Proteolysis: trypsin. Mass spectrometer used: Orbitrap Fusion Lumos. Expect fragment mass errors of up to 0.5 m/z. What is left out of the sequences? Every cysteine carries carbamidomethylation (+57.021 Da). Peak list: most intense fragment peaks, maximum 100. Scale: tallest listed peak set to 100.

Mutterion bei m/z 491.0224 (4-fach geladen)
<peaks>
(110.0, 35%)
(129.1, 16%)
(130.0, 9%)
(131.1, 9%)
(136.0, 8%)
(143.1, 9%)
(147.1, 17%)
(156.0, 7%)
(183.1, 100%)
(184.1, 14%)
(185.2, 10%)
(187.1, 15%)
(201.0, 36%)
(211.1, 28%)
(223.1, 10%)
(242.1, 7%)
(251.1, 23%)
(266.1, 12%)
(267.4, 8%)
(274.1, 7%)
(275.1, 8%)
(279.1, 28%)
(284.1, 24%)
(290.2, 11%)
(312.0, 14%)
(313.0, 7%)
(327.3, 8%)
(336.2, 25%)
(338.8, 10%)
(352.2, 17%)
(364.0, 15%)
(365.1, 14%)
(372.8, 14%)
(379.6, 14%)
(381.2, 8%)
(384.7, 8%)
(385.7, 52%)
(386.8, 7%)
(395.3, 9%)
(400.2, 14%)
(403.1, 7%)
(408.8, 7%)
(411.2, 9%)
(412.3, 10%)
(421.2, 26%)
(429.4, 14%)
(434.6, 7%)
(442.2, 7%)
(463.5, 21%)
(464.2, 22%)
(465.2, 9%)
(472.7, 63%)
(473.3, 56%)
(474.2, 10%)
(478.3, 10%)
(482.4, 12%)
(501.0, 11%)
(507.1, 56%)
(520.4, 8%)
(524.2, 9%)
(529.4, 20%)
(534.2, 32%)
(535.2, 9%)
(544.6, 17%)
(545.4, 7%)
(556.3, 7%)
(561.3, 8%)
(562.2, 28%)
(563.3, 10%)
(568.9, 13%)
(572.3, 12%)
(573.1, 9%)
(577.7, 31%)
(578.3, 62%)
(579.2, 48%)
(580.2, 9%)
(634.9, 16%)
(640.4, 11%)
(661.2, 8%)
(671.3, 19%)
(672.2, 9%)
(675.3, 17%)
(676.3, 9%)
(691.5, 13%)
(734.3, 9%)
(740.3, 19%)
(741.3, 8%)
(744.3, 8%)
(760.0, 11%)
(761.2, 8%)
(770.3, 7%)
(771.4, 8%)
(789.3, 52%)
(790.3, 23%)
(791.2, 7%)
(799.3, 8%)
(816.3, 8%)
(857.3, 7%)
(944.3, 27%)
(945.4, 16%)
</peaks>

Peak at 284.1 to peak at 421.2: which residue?
The gap comes to 137.1. The residue that fits is histidine (H), residue mass 137.1.

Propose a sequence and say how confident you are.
{"EVTLHLNPISSVHIHHK": 0.99}

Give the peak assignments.
imm(H) = 110.0, y1-18 = 129.1, y1 = 147.1, a2 = 201.0, b2-18 or y3^2 = 211.1, y2-18 = 266.1, y2 = 284.1, y5^2 = 336.2, y10^3 or y6^2 = 385.7, y3-18 = 403.1, y3 = 421.2, y8^2 = 472.7, y13^3 = 507.1, y9-18^2 = 520.4, y9^2 = 529.4, y4 = 534.2, y4 M+1 = 535.2, b5-18 = 562.2, b5-18 M+1 = 563.3, y10^2 = 577.7, y11^2 = 634.9, y5 = 671.3, y5 M+1 = 672.2, b6-18 = 675.3, b6-18 M+1 = 676.3, y12^2 = 691.5, y13^2 = 760.0, y6 = 770.3, b14^2 = 771.4, b7-18 = 789.3, b7-18 M+1 = 790.3, y14^2 = 816.3, y7 = 857.3